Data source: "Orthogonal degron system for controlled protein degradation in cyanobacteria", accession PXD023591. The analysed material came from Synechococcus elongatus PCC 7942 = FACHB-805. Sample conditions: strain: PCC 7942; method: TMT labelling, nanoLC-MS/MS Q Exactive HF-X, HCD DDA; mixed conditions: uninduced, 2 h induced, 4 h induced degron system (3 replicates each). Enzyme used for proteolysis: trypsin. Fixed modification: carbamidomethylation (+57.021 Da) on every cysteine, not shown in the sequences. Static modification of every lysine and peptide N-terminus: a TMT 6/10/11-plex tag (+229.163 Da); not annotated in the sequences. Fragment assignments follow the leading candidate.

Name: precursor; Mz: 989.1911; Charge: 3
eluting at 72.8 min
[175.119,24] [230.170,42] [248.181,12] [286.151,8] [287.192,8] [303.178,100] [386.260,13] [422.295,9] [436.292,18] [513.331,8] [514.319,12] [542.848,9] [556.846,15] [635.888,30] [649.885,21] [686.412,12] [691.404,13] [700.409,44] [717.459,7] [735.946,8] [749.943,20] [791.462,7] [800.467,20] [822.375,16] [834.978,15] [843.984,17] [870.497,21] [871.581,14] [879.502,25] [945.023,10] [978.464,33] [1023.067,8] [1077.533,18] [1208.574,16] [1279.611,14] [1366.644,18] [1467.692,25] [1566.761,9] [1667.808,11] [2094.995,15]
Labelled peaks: 175.119 [y1], 303.178 [y2], 822.375 [y6], 978.464 [y8], 1077.533 [y9], 1208.574 [y10], 1279.611 [y11], 1366.644 [y12], 1467.692 [y13], 1566.761 [y14], 1667.808 [y15], 2094.995 [y19], 287.192 [b1], 386.260 [b2], 514.319 [b3], 871.581 [b4], 436.292 [b4²⁺], 513.331 [b6²⁺], 556.846 [b7²⁺], 649.885 [b8²⁺], 700.409 [b9²⁺], 749.943 [b10²⁺], 800.467 [b11²⁺], 843.984 [b12²⁺], 879.502 [b13²⁺], 945.023 [b14²⁺], 1023.067 [b16²⁺], 286.151 [y2-NH3], 691.404 [b9-H2O²⁺], 791.462 [b11-H2O²⁺], 834.978 [b12-H2O²⁺], 870.497 [b13-H2O²⁺], 230.170 [whole tag]
Rank 1: GVQKPGSWTVTSAMVGVFQEDQR
Probability correct: 0.99
Close rivals: nothing close
Modifications: only the fixed ones
Chemical formula: C125[13C]8H211N33[15N]2O39S
Theoretical neutral mass: 2964.5533 Da
Error: -0.6 ppm
Matched intensity: 88%
Bond coverage: 18 of 22
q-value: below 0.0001
Measured neutral mass: 2964.551 Da
Order not fixed by the main ion series: P5-G6, F18-D21